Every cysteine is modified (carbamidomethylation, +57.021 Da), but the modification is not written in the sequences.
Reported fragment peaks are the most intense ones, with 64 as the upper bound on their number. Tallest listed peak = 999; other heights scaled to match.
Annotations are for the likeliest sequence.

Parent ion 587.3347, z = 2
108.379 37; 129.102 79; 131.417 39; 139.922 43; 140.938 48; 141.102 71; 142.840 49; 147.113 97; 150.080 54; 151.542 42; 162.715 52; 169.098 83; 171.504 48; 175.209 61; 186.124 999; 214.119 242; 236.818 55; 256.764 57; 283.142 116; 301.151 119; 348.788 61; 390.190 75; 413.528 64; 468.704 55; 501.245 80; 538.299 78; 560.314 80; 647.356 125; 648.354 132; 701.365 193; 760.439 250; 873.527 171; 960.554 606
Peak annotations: y1+ +K at 147.113 | y4+ +HYI at 560.314 | y5+ +S at 647.356 | y6+ +I at 760.439 | y7+ +I at 873.527 | y8+ +S at 960.554 | b2+ +NV at 214.119 | b3+ +S at 301.151 | y1-H2O+ at 129.102 | b3-H2O+ at 283.142 | a2+ at 186.124 | ISHY internal at 501.245
Best match: NVSIISHYIK (99%)
PTMs: none | Precursor error: -0.4 ppm | Matched intensity: 68% | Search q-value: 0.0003 | Protein match: Structural maintenance of chromosomes protein (PBANKA_1108700, A0A509ALR5) | Position in protein: 1376-1385 | Taxon: Plasmodium berghei | Measured neutral mass: 1172.655 Da

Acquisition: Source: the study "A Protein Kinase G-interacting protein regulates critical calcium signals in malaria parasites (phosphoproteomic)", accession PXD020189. Species: Plasmodium berghei ANKA. The study examines how the cGMP-dependent protein kinase PKG controls calcium signals in malaria parasites through its partner protein ICM1. Phosphoproteomic analysis in Plasmodium berghei gametocytes maps a densely phosphorylated ICM1 region whose phosphorylation depends on PKG activity. Proteins separated by SDS-PAGE, 180-220 kDa band excised, in-gel trypsin digestion, TiO2 then Fe-NTA phosphopeptide enrichment; nanoLC C18 90 min gradient, Orbitrap Fusion Lumos DDA with HCD. Sample conditions: strain: ANKA. The protease used was trypsin. The mass spectrometer used for acquisition was Orbitrap Fusion Lumos.